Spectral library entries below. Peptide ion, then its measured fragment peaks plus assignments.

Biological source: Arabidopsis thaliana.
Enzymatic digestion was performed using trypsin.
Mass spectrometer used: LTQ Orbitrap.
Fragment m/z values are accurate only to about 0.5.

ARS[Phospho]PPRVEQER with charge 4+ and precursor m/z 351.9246
323.2 / 100
343.3 / 57
327.6 / 54 [prec-H3PO4^4]
337.7 / 34 [y8^3]
487.3 / 32 [b8^2]
331.9 / 29
318.8 / 25
304.2 / 23 [y2]
325.2 / 18
448.7 / 17
495.9 / 17
395.2 / 12 [b3]
183.8 / 11
368.1 / 9 [b9^3]
422.6 / 8
457.4 / 8
326.0 / 7
316.1 / 7
432.4 / 6 [y3]
335.3 / 6
272.9 / 5
324.2 / 5
400.1 / 5
439.7 / 4
228.2 / 4 [b2]
334.2 / 3
207.9 / 3
362.1 / 3
175.2 / 3 [y1]
329.4 / 3
197.9 / 3
297.2 / 3 [b3-H3PO4]
449.4 / 3
415.3 / 3
216.7 / 3
394.6 / 3
328.5 / 3
438.7 / 3
505.8 / 3
338.9 / 3
292.7 / 3
551.3 / 2
319.9 / 2
373.5 / 2
447.1 / 2
396.2 / 2 [b3 iso1]
409.0 / 2
330.8 / 2
440.6 / 2
463.5 / 2
423.3 / 2
360.8 / 2
311.0 / 2
445.7 / 2
305.3 / 2
411.1 / 2
282.3 / 1
497.5 / 1
314.5 / 1
496.8 / 1
286.3 / 1
433.4 / 1 [y3 iso1]
378.2 / 1
312.9 / 1
Est. probability: 0.99